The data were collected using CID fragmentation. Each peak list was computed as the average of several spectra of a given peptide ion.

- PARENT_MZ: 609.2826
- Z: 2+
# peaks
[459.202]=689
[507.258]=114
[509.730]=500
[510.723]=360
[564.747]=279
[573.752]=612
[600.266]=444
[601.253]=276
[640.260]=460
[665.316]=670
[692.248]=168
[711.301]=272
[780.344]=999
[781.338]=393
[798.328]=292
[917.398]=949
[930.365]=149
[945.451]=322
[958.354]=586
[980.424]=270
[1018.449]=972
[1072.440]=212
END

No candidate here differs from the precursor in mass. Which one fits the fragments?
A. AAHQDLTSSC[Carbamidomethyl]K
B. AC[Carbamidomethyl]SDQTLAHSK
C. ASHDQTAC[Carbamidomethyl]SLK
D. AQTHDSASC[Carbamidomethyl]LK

The answer is D, AQTHDSASC[Carbamidomethyl]LK. b and y ions matched in the spectrum: 1 for A, 1 for B, 5 for C and 12 for D.

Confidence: secure, 99%
Peak identities: 459.202 (y8++), 507.258 (y4+), 509.730 (y9++), 564.747 (y10-H2O++), 573.752 (y10++), 600.266 (precursor-H2O++), 640.260 (b6+), 665.316 (y6+), 711.301 (b7+), 780.344 (y7+), 781.338 (y7+ iso1), 798.328 (b8+), 917.398 (y8+), 930.365 (a9+), 958.354 (b9+), 1018.449 (y9+)